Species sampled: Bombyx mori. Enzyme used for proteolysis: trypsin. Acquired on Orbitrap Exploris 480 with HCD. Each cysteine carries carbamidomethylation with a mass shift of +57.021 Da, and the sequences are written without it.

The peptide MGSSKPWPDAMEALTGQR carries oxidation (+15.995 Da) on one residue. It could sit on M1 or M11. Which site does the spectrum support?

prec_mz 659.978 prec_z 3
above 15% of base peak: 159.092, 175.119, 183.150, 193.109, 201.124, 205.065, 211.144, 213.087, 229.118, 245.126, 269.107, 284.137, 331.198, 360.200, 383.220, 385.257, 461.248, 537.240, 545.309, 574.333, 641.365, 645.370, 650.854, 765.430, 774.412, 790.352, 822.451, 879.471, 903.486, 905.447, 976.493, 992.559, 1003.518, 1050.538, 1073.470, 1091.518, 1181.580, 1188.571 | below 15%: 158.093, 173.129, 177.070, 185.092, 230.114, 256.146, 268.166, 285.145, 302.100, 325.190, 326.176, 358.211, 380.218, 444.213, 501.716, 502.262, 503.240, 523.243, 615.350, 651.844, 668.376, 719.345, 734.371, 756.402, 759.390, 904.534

Supporting ion data: b2 at 205.065, y8 at 905.447 and y11 at 1188.571. Fit: M1, not M11. Modified at M1: M[Oxidation]GSSKPWPDAMEALTGQR.

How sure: 99%
Explained peaks:
  175.119 y1
  360.200 y3
  461.248 y4
  574.333 y5
  645.370 y6
  774.412 y7
  905.447 y8
  976.493 y9
  1091.518 y10
  1188.571 y11
  205.065 b2
  790.352 b7
  444.213 b8^2
  1073.470 b10
  537.240 b10^2
  158.093 y1-NH3
  756.402 y7-H2O
  177.070 a2
  185.092 int PD-CO
  213.087 int PD
  159.092 W immonium